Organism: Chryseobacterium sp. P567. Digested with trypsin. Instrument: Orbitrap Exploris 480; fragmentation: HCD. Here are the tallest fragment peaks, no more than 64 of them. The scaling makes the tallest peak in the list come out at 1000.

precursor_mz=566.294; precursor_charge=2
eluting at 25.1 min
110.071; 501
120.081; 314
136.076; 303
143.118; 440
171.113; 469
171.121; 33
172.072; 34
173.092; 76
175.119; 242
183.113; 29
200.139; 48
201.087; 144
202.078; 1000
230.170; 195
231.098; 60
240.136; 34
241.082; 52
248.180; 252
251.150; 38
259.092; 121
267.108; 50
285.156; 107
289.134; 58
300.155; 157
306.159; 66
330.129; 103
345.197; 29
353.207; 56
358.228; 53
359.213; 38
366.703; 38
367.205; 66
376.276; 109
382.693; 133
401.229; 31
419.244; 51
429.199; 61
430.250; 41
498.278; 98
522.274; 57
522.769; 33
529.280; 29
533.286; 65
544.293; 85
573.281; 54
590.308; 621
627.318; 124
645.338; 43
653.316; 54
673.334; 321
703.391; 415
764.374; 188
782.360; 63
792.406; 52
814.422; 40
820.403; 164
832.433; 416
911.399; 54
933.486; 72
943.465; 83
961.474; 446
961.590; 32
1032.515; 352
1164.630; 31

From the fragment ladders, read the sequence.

The uncharged mass of the precursor at m/z 566.294 (2+) is 1130.573 Da.

From a start of water plus a proton (19.018), the y ions read from the C-terminal end:
y1 175.119: +156.101 = R
y2 306.159: +131.040 = M
y3 419.244: +113.085 = L/I
y4 533.286: +114.042 = N
y5 590.308: +57.022 = G
y6 703.391: +113.083 = L/I
y7 832.433: +129.042 = E
y8 961.474: +129.041 = E
y9 1032.515: +71.041 = A
From the end of the y ladder to the whole peptide (MH+): 99.07 = V

The b series goes from the N-terminus, and its starting value is a proton (1.007):
b2 171.113: +170.106 = possibly A + V, or G + L/I
b3 300.155: +129.042 = E
b4 429.199: +129.044 = E

The peptide in the match is VAEEIGNLMR, at 1130.575 Da by calculation. The masses do not tell L from I, so that choice is not read from the ladders.

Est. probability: 0.99
Peak identities: a2 (143.118), b2 (171.113), internal GN (172.072), internal AE-CO (173.092), y1 (175.119), internal AE (201.087), internal EE-CO (231.098), internal EE-H2O (241.082), internal EE (259.092), internal IGN (285.156), y2-NH3 (289.134), b3 (300.155), y2 (306.159), internal AEE (330.129), y3-H2O (401.229), y3 (419.244), b4 (429.199), y4 (533.286), y5-NH3 (573.281), y5 (590.308), y6 (703.391), y7-H2O (814.422), y7 (832.433), y8-H2O (943.465), y8 (961.474), y9 (1032.515)